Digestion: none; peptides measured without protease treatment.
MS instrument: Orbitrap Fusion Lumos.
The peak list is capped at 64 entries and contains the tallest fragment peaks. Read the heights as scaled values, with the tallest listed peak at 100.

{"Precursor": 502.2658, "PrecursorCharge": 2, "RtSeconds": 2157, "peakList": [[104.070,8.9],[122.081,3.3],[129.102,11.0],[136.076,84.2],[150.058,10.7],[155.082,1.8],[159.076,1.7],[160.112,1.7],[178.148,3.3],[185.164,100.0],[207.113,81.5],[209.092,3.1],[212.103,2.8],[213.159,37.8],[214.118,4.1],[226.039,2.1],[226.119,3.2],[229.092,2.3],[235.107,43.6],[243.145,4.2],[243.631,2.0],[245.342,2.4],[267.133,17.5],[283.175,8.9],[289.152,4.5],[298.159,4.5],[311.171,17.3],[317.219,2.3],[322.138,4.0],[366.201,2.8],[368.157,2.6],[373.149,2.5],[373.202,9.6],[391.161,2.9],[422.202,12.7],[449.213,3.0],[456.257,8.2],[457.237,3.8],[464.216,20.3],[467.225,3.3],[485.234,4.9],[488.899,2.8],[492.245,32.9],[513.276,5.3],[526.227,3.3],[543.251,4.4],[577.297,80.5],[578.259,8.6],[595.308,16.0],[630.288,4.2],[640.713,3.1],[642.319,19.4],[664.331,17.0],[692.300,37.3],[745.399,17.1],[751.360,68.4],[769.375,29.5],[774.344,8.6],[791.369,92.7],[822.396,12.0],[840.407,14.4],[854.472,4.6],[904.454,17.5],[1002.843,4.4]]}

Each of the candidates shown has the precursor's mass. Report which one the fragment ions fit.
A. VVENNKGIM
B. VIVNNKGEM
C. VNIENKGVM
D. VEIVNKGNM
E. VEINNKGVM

Answer: B

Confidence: 0.99
Fragment matches: 150.06 y1, 464.22 y4, 578.26 y5, 692.30 y6, 791.37 y7, 904.45 y8, 213.16 b2, 854.47 b8, 774.34 y7-NH3, 185.16 a2, 456.26 internal VNNK